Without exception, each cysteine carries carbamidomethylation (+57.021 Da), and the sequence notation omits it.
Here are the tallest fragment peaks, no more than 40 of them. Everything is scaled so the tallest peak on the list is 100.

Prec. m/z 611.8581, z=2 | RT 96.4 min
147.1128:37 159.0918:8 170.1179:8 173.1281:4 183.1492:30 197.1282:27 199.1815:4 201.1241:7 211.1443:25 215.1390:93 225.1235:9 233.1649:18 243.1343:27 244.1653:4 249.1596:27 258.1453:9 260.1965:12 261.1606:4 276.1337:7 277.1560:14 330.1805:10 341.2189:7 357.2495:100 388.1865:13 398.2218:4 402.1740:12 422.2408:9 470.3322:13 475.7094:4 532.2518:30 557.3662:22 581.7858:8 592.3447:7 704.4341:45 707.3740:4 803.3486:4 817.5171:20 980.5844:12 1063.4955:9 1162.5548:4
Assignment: EIYLFSLPIK, 0.99
Calculated monoisotopic mass: 1221.7009 Da
Precursor error: +0.6 ppm
Explained intensity: 75%
Cleavage: one end was not made by the enzyme
Residues the ladder does not order: E1-I2
Peak annotations:
147.1128 37 y_1+
159.0918 8 unassigned
170.1179 8 unassigned
173.1281 4 SL-CO internal
183.1492 30 LP-CO internal
197.1282 27 unassigned
199.1815 4 unassigned
201.1241 7 SL internal
211.1443 25 LP internal
215.1390 93 a_2+
225.1235 9 b_2-H2O+
233.1649 18 LF-CO internal
243.1343 27 b_2+
244.1653 4 unassigned
249.1596 27 IY-CO internal
258.1453 9 unassigned
260.1965 12 y_2+
261.1606 4 LF internal
276.1337 7 unassigned
277.1560 14 IY internal
330.1805 10 unassigned
341.2189 7 unassigned
357.2495 100 y_3+
388.1865 13 b_3-H2O+
398.2218 4 unassigned
402.1740 12 unassigned
422.2408 9 unassigned
470.3322 13 y_4+
475.7094 4 unassigned
532.2518 30 unassigned
557.3662 22 y_5+
581.7858 8 unassigned
592.3447 7 unassigned
704.4341 45 y_6+
707.3740 4 unassigned
803.3486 4 unassigned
817.5171 20 y_7+
980.5844 12 y_8+
1063.4955 9 unassigned
1162.5548 4 unassigned

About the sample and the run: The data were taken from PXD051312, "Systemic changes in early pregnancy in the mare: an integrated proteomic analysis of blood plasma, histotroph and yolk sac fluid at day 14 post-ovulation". The sample was sourced from Equus caballus. Protein digestion was performed with trypsin. Fragmentation mode: HCD.